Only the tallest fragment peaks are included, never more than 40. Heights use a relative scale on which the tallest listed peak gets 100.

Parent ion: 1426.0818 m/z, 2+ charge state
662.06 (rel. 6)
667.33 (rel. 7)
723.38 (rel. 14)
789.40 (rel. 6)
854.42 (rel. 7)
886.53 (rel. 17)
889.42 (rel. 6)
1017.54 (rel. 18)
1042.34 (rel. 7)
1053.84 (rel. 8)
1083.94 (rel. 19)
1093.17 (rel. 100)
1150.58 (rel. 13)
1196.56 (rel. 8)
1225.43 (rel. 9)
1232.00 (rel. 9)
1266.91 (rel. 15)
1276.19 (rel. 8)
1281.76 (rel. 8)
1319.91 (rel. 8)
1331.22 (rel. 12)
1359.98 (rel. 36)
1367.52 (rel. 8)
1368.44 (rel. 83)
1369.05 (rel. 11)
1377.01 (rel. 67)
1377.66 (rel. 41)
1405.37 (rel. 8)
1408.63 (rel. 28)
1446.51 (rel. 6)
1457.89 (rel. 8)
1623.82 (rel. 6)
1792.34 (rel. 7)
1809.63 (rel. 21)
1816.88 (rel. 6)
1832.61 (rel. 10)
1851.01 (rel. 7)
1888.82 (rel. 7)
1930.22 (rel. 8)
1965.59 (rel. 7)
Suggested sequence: DGESYDPYDFSEAETQMPQVHT[Phospho]PK
Match confidence: 90%
Chemical formula: C120H172N29O48PS
Calculated monoisotopic mass: 2850.1368 Da
Precursor error: +4.3 ppm
Intensity explained: 61%
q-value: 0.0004
Protein match: DNA replication licensing factor MCM3 (Mcm3, P25206)
Neutral mass: 2850.149 Da
Peak identities: 1093.17 (y18++) | 1368.44 (y23++) | 1377.01 (precursor-H3PO4++) | 1809.63 (y15) | 1083.94 (y18-H2O++) | 1017.54 (y8) | 886.53 (y7) | 1150.58 (y19++) | 1331.22 (y22-H2O++) | 1232.00 (y20++) | 1276.19 (b11) | 1319.91 (y23-H3PO4++) | 1405.37 (b12) | 1042.34 (b9) | 1965.59 (b17) | 667.33 (b6) | 789.40 (y6) | 1446.51 (y12)

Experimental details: Biological source: Mus musculus. Conditions of this sample: run type: fraction series; material: testis; extract: phosphopeptides, SCX-IMAC enrichment; fraction: 6. The protease used was trypsin. The instrument was LTQ Orbitrap, and the fragmentation method was CID. MS2 resolution: low (0.5 m/z tolerance).